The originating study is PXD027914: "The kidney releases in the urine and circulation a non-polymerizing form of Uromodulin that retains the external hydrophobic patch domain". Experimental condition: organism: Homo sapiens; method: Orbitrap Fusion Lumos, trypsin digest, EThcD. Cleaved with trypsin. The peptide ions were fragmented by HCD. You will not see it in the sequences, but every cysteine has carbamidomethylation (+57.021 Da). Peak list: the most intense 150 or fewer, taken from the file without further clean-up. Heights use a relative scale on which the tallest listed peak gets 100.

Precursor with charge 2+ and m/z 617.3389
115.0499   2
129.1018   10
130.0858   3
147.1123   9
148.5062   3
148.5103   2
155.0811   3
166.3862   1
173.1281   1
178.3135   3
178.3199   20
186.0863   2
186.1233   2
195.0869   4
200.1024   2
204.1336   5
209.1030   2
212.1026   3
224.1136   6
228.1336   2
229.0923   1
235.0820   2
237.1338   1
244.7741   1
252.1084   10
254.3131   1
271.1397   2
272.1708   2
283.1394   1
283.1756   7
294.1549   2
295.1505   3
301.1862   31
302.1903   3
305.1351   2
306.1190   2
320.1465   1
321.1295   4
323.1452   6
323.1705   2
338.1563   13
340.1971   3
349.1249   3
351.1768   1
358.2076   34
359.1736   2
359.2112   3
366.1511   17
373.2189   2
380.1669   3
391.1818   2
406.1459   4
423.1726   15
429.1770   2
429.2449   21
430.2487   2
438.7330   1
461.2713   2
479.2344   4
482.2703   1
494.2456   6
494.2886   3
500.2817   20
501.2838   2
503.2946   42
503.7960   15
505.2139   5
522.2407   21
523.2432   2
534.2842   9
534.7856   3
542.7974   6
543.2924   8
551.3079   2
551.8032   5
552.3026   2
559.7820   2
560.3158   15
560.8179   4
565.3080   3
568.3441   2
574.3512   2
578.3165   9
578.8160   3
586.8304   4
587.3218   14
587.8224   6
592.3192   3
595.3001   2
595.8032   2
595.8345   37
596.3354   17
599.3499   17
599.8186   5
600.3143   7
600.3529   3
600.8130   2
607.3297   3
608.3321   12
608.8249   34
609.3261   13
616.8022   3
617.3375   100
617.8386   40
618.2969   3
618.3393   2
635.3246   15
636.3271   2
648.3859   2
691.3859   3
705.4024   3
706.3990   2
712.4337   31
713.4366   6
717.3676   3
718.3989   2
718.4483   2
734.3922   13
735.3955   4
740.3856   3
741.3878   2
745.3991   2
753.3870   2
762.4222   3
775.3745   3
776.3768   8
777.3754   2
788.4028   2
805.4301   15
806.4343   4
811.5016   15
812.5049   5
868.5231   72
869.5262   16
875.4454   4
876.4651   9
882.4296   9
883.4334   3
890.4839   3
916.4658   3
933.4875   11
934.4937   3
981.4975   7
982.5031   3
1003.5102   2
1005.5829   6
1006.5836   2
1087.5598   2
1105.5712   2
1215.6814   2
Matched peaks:
617.3375 prec++
868.5231 y(10)
503.2946 y(11)++
617.8386 prec++ iso1
608.8249 prec-NH3++
358.2076 y(4)
712.4337 y(8)
301.1862 y(3)
429.2449 y(5)
522.2407 b(5)
500.2817 y(6)
599.3499 y(7)
366.1511 b(3)
869.5262 y(10) iso1
560.3158 y(12)++
423.1726 b(4)
811.5016 y(9)
503.7960 y(11)++ iso1
635.3246 b(6)
805.4301 b(8)
609.3261 prec-NH3++ iso1
338.1563 a(3)
734.3922 b(7)
608.3321 prec-H2O++
933.4875 b(10)
129.1018 y(1)-H2O
252.1084 int. NH
876.4651 b(9)
147.1123 y(1)
283.1756 y(3)-H2O
494.2456 a(5)
1005.5829 y(11)
713.4366 y(8) iso1
224.1136 int. NH-CO
505.2139 b(5)-NH3
204.1336 y(2)
551.8032 y(12)-NH3++
812.5049 y(9) iso1
735.3955 b(7) iso1
195.0869 int. HG
806.4343 b(8) iso1
560.8179 y(12)++ iso1
406.1459 b(4)-NH3
349.1249 b(3)-NH3
130.0858 y(1)-NH3
916.4658 b(10)-NH3
717.3676 b(7)-NH3
607.3297 a(6)
934.4937 b(10) iso1
155.0811 int. GP
302.1903 y(3) iso1
212.1026 int. GPG
359.2112 y(4) iso1
600.3529 y(7) iso1
340.1971 y(4)-H2O
294.1549 int. HGV
636.3271 b(6) iso1
1087.5598 b(12)
523.2432 b(5) iso1
501.2838 y(6) iso1
430.2487 y(5) iso1
115.0499 b(1)
552.3026 y(12)-NH3++ iso1
1006.5836 y(11) iso1
186.1233 y(2)-H2O
706.3990 a(7)
618.3393 prec++ iso2
788.4028 b(8)-NH3
200.1024 int. AAG
438.7330 b(9)++
229.0923 b(2)
283.1394 int. AGPG
Leading candidate: [Carbamyl]-ANHGVIVAAGPGK
ID confidence: 85%
Also possible: something unlisted, 15%
Formula: C53H88N18O16; Precursor mass error: +0.5 ppm; Intensity explained: 73%; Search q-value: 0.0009